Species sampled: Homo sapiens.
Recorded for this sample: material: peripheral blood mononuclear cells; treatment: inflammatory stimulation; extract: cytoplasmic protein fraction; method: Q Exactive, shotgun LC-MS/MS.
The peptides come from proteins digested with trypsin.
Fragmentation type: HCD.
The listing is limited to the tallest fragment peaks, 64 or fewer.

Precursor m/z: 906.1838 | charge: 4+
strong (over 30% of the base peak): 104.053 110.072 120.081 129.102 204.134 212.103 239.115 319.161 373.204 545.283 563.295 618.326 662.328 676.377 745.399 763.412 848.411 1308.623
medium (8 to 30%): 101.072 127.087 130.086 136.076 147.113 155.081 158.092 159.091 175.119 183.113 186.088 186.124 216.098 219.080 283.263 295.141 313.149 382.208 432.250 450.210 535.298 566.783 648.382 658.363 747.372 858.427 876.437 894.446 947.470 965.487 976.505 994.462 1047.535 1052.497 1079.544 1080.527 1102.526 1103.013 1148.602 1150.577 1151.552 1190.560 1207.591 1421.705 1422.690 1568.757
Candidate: HTGPGILSMANAGPNTN[+0.9840]GSQFFIC[+57.0215]TAKTEWLDGK
Estimated probability: 85%
Competing matches: HTGPGILSMANAGPNTNGSQ[+0.9840]FFIC[+57.0215]TAKTEWLDGK (10%)
Too few site-determining ions to place the modification firmly.
PTMs: deamidation on N17 and carbamidomethylation on C24 | Theoretical neutral mass: 3620.7028 Da | Error: +0.9 ppm | Taxon: Homo sapiens | Precursor neutral mass: 3620.706 Da | Order not fixed by the main ion series: H1-T2, G3-G5, P14-N15, T16-Q20
What each peak is for the leading candidate:
147.11 → y1
204.13 → y2
319.16 → y3
432.25 → y4
618.33 → y5
747.37 → y6
848.41 → y7
976.51 → y8
1047.54 → y9
1148.60 → y10
1308.62 → y11
1421.71 → y12
1568.76 → y13
858.43 → y14++
1102.53 → y19++
239.12 → b2
450.21 → b5
563.30 → b6
676.38 → b7
763.41 → b8
382.21 → b8++
894.45 → b9
965.49 → b10
1079.54 → b11
1150.58 → b12
1207.59 → b13
129.10 → y1-H2O
130.09 → y1-NH3
186.12 → y2-H2O
545.28 → b6-H2O
658.36 → b7-H2O
745.40 → b8-H2O
373.20 → b8-H2O++
876.44 → b9-H2O
947.47 → b10-H2O
566.78 → b12-H2O++
1190.56 → b13-NH3
535.30 → a6
648.38 → a7
127.09 → GP-CO internal
155.08 → GP internal
158.09 → AN-CO internal
186.09 → AN internal
212.10 → PN internal
216.10 → NT internal
219.08 → SM internal
295.14 → PNT-H2O internal
313.15 → PNT internal
101.07 → Q immonium
104.05 → M immonium
110.07 → H immonium
120.08 → F immonium
159.09 → W immonium